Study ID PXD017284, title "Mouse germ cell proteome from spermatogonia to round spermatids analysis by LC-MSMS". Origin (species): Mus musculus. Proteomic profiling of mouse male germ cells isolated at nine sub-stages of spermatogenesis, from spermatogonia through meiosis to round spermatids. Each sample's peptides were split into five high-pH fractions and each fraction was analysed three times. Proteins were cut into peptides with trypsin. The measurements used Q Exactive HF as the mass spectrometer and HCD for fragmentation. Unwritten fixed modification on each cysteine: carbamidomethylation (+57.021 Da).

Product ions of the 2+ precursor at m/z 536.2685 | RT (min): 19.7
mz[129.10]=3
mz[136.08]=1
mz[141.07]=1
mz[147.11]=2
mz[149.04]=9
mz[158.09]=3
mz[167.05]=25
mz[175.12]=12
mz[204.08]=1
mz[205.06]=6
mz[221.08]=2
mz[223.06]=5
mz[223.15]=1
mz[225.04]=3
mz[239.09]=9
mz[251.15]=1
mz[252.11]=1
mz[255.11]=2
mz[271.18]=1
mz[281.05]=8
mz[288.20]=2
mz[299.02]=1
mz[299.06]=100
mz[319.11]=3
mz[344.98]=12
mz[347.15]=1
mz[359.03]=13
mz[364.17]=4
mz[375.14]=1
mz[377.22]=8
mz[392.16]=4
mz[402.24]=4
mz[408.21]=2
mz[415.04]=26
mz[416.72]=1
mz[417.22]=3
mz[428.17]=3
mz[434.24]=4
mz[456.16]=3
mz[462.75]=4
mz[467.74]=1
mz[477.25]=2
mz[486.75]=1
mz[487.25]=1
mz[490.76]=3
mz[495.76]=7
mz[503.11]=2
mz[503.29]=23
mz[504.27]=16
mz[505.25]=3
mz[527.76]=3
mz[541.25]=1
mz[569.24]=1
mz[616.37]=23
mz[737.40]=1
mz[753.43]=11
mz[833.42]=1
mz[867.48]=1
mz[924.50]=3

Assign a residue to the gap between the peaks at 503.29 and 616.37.
Taking the difference yields 113.08, in agreement with leucine or isoleucine (L/I), residue mass 113.08.

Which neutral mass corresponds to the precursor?
1070.522 Da, calculated as (m/z − 1.00728) × 2.

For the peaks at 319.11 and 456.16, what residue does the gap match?
Here the gap is 137.05, a match for histidine (H) with its residue mass of 137.06.

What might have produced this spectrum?
M(+15.99)GNHLTNLR
ID confidence: 0.99

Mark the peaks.
175.12 -> y1+, 288.20 -> y2+, 402.24 -> y3+, 503.29 -> y4+, 616.37 -> y5+, 753.43 -> y6+, 377.22 -> y6++, 867.48 -> y7+, 434.24 -> y7++, 924.50 -> y8+, 462.75 -> y8++, 205.06 -> b2+, 319.11 -> b3+, 456.16 -> b4+, 569.24 -> b5+, 158.09 -> y1-NH3+, 271.18 -> y2-NH3+, 141.07 -> b2-CH4SO+, 255.11 -> b3-CH4SO+, 392.16 -> b4-CH4SO+, 833.42 -> b8-CH4SO+, 428.17 -> a4+, 541.25 -> a5+, 504.27 -> parent-CH4SO++, 527.76 -> parent-NH3++

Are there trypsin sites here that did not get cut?
Missed cleavages: none.

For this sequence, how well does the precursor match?
Calculated m/z: 536.2718; error: -6.2 ppm.

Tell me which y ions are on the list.
y1, y2, y3, y4, y5, y6, y7 and y8.

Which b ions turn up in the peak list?
b2, b3, b4 and b5.